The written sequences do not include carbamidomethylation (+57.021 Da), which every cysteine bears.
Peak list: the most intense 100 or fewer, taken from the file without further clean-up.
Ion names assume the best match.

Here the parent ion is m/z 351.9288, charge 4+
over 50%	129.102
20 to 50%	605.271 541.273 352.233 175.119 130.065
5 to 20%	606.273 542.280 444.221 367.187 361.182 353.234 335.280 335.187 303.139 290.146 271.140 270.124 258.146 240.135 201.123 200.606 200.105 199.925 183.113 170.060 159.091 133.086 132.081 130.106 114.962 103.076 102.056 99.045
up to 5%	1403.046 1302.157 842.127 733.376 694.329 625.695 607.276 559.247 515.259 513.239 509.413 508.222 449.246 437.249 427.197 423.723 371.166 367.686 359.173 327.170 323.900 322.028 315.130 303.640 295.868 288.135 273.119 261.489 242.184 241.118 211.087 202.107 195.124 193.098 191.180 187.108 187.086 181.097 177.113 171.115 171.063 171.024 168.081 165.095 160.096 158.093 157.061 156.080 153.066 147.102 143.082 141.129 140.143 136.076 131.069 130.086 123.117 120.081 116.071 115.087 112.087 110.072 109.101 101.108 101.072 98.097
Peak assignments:
y(1): 175.12
y(2): 290.15
y(3): 361.18
y(3) 2+: 181.10
y(4): 508.22
y(5): 605.27
y(5) 2+: 303.14
y(6): 733.38
y(6) 2+: 367.19
y(7) 2+: 423.72
b(2): 258.15
b(3): 444.22
b(4): 559.25
b(7) 2+: 449.25
y(1)-NH3: 158.09
y(2)-NH3: 273.12
y(5)-CH4SO: 541.27
y(5)-CH4SO 2+: 271.14
y(6)-CH4SO 2+: 335.19
b(2)-H2O: 240.14
b(2)-NH3: 241.12
b(3)-NH3: 427.20
a(1): 101.11
imm(E): 102.06
imm(R-NH3): 112.09
imm(W): 159.09
imm(W) iso1: 160.10
y(5) 2+ iso1: 303.64
y(6) 2+ iso1: 367.69
y(5)-CH4SO iso1: 542.28
y(5) iso1: 606.27
y(5) iso2: 607.28
Peptide candidates:
#1 KEWDLKPM[Oxidation]ADR	very high, 99%
Molecular formula: C61H97N17O19S
Monoisotopic mass: 1403.6867 Da
Species: Mus musculus
Precursor neutral mass: 1403.686 Da
Residues the ladder does not order: K1-E2

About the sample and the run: organism=Mus musculus. Differentiated mouse C2C12 myotubes were pulse-labelled with heavy SILAC amino acids for 6 or 7 hours. Mitochondrial complexes were separated by blue native PAGE and the gel was cut into 48 slices, to measure protein exchange rates within mitochondrial complexes. Mitochondria isolated, digitonin-solubilised, blue native PAGE, 48 gel slices, in-gel trypsin digestion, LC-MS/MS on Q Exactive, MaxQuant iBAQ. Sample details: strain: C2C12; material: differentiated myotubes, mitochondrial fraction; treatment: pulsed SILAC heavy arginine and lysine; time: 6 hours labelling. The proteins had been digested by trypsin. Spectra from Q Exactive, fragmentation method HCD.